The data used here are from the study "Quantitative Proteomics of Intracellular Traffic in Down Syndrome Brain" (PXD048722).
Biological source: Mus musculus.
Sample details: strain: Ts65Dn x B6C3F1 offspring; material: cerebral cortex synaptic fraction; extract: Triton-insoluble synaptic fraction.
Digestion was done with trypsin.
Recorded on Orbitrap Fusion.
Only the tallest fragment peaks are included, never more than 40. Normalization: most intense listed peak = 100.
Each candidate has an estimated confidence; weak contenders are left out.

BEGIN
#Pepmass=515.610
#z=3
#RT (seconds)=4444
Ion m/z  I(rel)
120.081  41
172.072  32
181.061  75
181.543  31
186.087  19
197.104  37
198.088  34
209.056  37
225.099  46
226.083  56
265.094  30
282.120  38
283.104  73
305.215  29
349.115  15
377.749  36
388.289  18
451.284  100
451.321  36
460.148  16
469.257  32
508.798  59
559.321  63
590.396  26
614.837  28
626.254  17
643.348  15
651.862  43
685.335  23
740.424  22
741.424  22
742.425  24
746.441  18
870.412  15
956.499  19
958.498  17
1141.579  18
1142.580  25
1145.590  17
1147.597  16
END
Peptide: QNGQTDFFRK[+304.2071], 99%
Molecular formula: C62[13C]7H106N18[15N]2O20; Calculated mass: 1543.8068 Da; Share of listed intensity explained: 57%; Bond coverage: 6 of 9; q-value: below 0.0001; Organism: Mus musculus; Measured neutral mass: 1543.808 Da; Order not shown by the fragments: Q1-N2, G3-Q4, F8-R9
Identified fragments:
451.284 y(4) 2+
283.104 b(3)-NH3
559.321 y(6) 2+
508.798 y(5) 2+
226.083 b(2)-NH3
225.099 b(2)-H2O
651.862 y(8) 2+
120.081 Imm-F
282.120 b(3)-H2O
451.321 y(1)
377.749 y(3) 2+
172.072 int. NG
305.215 intact tag
614.837 y(7)-NH3 2+
590.396 y(2)-NH3
186.087 int. GQ
626.254 b(6)-H2O
643.348 y(8)-NH3 2+